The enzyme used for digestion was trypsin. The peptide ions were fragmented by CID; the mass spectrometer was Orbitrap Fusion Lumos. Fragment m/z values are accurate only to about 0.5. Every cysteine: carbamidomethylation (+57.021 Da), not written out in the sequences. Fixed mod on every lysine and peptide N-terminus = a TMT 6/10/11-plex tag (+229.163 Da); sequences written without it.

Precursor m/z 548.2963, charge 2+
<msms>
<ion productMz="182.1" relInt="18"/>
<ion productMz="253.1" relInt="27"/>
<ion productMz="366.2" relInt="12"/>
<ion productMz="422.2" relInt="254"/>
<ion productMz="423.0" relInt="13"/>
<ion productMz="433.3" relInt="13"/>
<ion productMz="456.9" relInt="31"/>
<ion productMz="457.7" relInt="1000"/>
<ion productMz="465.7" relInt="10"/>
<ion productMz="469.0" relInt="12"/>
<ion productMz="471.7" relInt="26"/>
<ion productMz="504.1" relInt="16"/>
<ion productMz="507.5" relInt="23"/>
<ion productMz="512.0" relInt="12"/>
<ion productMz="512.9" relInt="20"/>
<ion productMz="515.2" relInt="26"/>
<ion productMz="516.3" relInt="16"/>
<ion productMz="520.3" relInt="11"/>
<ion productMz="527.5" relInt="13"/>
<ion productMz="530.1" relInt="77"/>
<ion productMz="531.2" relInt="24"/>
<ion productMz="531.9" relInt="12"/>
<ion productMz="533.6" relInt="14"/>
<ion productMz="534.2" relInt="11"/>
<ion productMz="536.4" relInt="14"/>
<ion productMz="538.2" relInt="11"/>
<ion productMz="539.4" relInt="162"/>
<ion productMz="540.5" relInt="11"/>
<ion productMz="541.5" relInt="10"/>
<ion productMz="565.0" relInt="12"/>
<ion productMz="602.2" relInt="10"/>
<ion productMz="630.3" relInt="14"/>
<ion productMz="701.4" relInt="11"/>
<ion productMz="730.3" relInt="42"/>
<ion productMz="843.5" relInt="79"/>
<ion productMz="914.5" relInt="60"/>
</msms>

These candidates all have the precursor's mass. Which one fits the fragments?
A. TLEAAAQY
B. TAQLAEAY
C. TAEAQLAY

TAEAQLAY, listed as C.

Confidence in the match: high
Annotated peaks: {"y1": 182.1, "y2": 253.1, "b5": 730.3, "b6": 843.5, "b7": 914.5, "precursor-H2O++": 539.4}